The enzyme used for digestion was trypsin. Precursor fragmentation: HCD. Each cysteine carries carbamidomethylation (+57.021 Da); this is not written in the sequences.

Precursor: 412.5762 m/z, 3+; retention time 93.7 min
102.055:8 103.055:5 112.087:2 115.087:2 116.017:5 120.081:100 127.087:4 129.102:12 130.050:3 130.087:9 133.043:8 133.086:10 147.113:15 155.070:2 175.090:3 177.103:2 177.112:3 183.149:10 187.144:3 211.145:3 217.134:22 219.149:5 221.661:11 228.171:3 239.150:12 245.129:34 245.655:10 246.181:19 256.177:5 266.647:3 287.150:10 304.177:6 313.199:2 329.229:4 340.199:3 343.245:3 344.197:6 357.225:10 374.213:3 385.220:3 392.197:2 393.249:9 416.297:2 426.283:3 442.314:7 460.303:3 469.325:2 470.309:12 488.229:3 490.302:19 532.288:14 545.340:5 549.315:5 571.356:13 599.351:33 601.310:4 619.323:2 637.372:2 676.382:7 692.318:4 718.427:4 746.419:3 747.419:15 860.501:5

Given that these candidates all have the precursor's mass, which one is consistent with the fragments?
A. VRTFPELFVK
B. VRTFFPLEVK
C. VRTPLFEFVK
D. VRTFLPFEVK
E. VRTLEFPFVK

The peptide is VRTLEFPFVK (E). The counts of b and y ions that match are 5 for A, 4 for B, 5 for C, 4 for D and 11 for E.

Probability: 99%
Annotated peaks: 120.08 = b2-NH3++; 245.13 = int FP; 599.35 = b5; 217.13 = int FP-CO; 490.30 = y4; 246.18 = y2; 147.11 = y1; 571.36 = a5; 129.10 = y1-H2O; 239.15 = b2-NH3; 470.31 = b4; 245.66 = y4++; 357.23 = b3; 393.25 = y3; 130.09 = y1-NH3; 102.06 = E immonium; 442.31 = a4; 344.20 = int PFV; 256.18 = b2; 718.43 = a6; 329.23 = a3; 228.17 = y2-H2O; 746.42 = b6; 340.20 = b3-NH3; 392.20 = int FPF; 112.09 = R-NH3 immonium; 637.37 = y5